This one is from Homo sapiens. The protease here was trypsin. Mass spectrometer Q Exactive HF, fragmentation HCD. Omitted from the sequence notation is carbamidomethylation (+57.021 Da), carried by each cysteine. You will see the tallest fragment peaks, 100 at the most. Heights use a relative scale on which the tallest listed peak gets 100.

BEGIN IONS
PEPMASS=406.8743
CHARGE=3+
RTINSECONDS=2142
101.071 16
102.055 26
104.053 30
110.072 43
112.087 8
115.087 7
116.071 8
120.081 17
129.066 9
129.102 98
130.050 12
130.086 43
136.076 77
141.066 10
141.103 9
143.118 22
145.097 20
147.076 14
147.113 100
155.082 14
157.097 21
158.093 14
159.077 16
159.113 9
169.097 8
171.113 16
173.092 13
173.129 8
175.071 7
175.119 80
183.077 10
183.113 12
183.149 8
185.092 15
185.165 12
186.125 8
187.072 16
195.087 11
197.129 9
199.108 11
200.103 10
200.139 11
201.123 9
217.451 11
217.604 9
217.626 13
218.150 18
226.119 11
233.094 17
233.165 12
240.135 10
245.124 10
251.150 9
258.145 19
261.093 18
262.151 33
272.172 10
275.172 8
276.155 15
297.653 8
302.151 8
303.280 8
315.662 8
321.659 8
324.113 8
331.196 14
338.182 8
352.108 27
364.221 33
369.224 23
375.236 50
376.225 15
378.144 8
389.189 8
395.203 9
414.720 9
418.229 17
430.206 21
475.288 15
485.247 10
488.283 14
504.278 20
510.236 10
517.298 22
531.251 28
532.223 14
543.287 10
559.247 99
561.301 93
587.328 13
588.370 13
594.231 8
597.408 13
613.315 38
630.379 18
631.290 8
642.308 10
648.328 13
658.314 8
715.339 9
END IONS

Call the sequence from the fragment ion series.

Precursor at m/z 406.8743 and 3+, hence neutral mass 1217.601 Da.

y-ion ladder, read starting at the C-terminus, from H2O plus a proton (19.018):
y1 175.119: +156.101 = R
y2 262.151: +87.032 = S
y3 375.236: +113.085 = L/I
y4 504.278: +129.042 = E
y5 561.301: +57.023 = G
From the last y ion to the intact peptide (MH+): 657.31 = an unread stretch

b series, read from the N-terminus, starting from a proton (1.007):
b? 430.206: +429.199 = an unread stretch
b? 559.247: +129.041 = E
b? 658.314: +99.067 = V
b? 715.339: +57.025 = G

Result: <429.199>EVGELSR, incomplete where a mass is shown. L = Leu or Ile.

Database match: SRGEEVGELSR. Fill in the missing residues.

The gap of 429.199 is SRGE, calculated 429.197.
Calculated mass 1217.600 Da; observed 1217.601 Da.

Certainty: very strong, 99%
Annotation: b5 559.247, y5 561.301, y1 175.119, y3 375.236, y2 262.151, a5 531.251, imm. E 102.055, b4 430.206, y4 504.278, y1-NH3 158.093, y5-H2O 543.287, y2-NH3 245.124, b7 715.339, b6 658.314, imm. R-NH3 112.087